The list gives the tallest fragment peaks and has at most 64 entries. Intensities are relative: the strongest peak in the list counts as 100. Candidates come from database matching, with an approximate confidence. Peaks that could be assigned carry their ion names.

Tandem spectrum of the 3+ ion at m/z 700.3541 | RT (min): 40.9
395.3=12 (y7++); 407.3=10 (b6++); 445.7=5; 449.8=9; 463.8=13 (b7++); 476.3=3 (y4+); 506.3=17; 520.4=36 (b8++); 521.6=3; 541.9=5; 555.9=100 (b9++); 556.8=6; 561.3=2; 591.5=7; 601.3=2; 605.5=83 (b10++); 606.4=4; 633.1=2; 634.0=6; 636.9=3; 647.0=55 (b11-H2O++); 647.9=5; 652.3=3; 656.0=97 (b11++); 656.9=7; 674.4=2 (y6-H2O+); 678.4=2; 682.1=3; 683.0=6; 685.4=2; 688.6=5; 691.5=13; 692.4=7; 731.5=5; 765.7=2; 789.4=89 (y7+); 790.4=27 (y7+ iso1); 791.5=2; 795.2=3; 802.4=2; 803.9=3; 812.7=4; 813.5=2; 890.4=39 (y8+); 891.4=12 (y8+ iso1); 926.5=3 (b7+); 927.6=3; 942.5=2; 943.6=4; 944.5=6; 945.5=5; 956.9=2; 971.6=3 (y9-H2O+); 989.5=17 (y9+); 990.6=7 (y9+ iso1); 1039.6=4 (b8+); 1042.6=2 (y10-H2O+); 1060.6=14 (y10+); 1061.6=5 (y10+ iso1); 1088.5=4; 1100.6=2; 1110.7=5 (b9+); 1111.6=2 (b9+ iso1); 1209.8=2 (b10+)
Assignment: [+57.0215]-YRPHSDIIAVTPSEETAR
ID confidence: long shot, 30%
Also possible: YRPH[+57.0215]SDIIAVTPSEETAR [long shot, 25%]; YRPHSD[+57.0215]IIAVTPSEETAR [long shot, 10%]; other [long shot, 35%]
Measured neutral mass: 2098.040 Da

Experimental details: Taxon: Staphylococcus aureus subsp. aureus str. Newman. The protease here was trypsin. Fragmentation by CID. Low-resolution MS/MS; allow 0.5 m/z on fragment masses.